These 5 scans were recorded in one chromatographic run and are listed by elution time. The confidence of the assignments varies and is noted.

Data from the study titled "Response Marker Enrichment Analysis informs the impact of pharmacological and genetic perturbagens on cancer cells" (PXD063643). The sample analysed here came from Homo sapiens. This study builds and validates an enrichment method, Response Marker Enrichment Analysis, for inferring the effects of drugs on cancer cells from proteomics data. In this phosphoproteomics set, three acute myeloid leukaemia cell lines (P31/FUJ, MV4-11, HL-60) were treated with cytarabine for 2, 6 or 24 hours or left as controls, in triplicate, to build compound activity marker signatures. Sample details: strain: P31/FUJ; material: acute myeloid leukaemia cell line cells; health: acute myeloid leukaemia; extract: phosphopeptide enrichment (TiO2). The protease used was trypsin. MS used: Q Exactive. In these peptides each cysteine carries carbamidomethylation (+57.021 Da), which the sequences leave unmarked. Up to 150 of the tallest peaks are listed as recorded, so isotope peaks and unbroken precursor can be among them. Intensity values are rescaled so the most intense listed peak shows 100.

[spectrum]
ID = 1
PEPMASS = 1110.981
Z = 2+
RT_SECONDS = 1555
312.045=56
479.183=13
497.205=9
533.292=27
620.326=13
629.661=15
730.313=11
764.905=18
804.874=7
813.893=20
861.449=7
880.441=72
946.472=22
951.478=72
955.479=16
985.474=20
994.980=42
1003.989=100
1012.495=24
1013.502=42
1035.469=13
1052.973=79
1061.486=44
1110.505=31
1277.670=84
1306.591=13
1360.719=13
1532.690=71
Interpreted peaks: 1277.670 is y(12), 880.441 is y(8), 951.478 is y(9), 533.292 is y(5), 813.893 is y(15)^2, 764.905 is y(15)-H3PO4^2, 1360.719 is y(13)-H3PO4, 620.326 is y(6)
Best hit: DGPSS(+79.97)APAT(+79.97)PTKAPYSPTTSK (45%); DGPS(+79.97)SAPAT(+79.97)PTKAPYSPTTSK (40%)
Positional isomers that this scan does not fully resolve.

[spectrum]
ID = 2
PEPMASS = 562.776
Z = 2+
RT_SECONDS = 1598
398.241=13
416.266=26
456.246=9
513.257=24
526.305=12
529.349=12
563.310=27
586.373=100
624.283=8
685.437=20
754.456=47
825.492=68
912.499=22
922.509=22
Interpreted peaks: 586.373 is y(5), 825.492 is y(8)-H3PO4, 754.456 is y(7)-H3PO4, 416.266 is y(3), 685.437 is y(6), 529.349 is y(4)
Best hit: NSAS(+79.97)VGIIQR (99%)
Chemical formula: C43H78N15O18P

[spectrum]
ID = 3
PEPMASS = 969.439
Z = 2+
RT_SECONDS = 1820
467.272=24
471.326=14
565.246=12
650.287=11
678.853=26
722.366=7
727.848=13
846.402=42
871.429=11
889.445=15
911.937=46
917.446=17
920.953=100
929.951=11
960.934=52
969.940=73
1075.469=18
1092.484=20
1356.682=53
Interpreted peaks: 1356.682 is y(13), 960.934 is precursor-NH3^2, 846.402 is y(8), 678.853 is y(13)^2, 1092.484 is b(9), 1075.469 is b(9)-NH3, 917.446 is y(9), 650.287 is y(6)
Best hit: EERS(+79.97)PQTLAPVGEDAMK (80%); EERSPQT(+79.97)LAPVGEDAMK (10%)
Positional isomers that this scan does not fully resolve.

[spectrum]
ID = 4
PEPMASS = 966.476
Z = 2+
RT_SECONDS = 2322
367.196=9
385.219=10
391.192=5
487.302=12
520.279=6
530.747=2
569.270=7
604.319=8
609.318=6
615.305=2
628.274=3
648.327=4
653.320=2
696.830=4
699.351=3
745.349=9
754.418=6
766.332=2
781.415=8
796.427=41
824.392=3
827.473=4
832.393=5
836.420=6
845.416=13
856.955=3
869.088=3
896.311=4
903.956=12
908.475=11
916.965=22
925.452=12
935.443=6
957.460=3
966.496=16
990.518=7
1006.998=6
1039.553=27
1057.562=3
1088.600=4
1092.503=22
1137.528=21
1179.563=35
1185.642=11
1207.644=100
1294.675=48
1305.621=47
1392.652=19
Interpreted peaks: 1207.644 is y(12)-H3PO4, 1294.675 is y(13)-H3PO4, 1305.621 is y(12), 796.427 is y(16)-H3PO4^2, 1039.553 is y(10)-H3PO4, 1137.528 is y(10), 1392.652 is y(13), 845.416 is y(16)^2, 487.302 is y(4), 925.452 is y(8), 569.270 is y(10)^2, 520.279 is y(10)-H3PO4^2, 696.830 is y(13)^2, 827.473 is y(8)-H3PO4, 653.320 is y(12)^2
Best hit: ELPSLSPAPDTGLS(+79.97)PSKR (85%)
Chemical formula: C80H135N22O31P
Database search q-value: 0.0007

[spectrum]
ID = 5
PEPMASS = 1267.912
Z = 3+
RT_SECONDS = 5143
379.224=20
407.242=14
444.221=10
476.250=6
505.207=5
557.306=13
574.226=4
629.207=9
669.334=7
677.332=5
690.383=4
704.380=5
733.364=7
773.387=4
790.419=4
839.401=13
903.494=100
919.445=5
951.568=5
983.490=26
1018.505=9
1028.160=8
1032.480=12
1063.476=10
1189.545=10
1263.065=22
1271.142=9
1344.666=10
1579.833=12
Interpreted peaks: 903.494 is y(9), 983.490 is y(20)-H3PO4^2, 1263.065 is y(24)^2, 839.401 is y(16)^2, 557.306 is int PQAFL, 1579.833 is y(16)-H3PO4, 1032.480 is y(20)^2, 444.221 is int PQAF, 1189.545 is y(23)^2, 733.364 is y(14)^2, 669.334 is y(12)^2, 505.207 is b(4), 919.445 is b(9)-H3PO4, 704.380 is int PQAFLF, 574.226 is b(5)-H2O, 790.419 is y(16)-H3PO4^2
Best hit: (-17.03)-QIS(+79.97)ISEPQAFLFGQEPSSDPDGAPRT(+79.97)PPGVTFSAK (55%); (-17.03)-QISIS(+79.97)EPQAFLFGQEPSSDPDGAPRT(+79.97)PPGVTFSAK (25%)
Positional isomers that this scan does not fully resolve.